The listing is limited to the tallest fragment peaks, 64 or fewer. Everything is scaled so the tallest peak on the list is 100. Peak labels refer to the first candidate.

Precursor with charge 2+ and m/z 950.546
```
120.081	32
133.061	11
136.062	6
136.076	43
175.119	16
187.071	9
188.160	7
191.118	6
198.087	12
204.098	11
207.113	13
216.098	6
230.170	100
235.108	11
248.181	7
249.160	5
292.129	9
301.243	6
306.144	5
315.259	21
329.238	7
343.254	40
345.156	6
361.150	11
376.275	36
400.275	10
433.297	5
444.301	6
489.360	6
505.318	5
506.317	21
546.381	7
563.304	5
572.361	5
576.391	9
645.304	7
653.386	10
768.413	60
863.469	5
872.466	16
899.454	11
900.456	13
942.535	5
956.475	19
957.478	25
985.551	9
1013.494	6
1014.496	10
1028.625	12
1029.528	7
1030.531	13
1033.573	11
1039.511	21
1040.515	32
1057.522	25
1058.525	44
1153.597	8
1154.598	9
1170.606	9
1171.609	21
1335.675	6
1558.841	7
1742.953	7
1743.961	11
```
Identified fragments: 175.119 (y1), 230.170 (cleaved tag), 315.259 (a1), 343.254 (b1), 444.301 (b2), 572.361 (b3), 872.466 (b6), 985.551 (b7), 1028.625 (y8)
Likeliest peptide: [+229.1629]-LTQNADLLSLLQWR 90%
PTMs: a TMT 6/10/11-plex tag on the N-terminus
Elemental formula: C83[13C]4H143N22[15N]O24
Share of listed intensity explained: 24%
Bond coverage: 6 of 13
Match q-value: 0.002
Residues whose order the peaks leave open: N4-D6, L8-W13

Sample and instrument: Species of origin: Drosophila melanogaster. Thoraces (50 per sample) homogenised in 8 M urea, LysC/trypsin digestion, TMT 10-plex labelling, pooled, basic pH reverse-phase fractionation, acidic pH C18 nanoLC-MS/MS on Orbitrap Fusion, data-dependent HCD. The sample: run type: fraction series; strain: w1118; material: thorax (skeletal muscle), male; mixed conditions: age 1 week and 8 weeks; fraction: 15. Protein cleavage by trypsin. How were the spectra acquired? On Orbitrap Fusion, using HCD.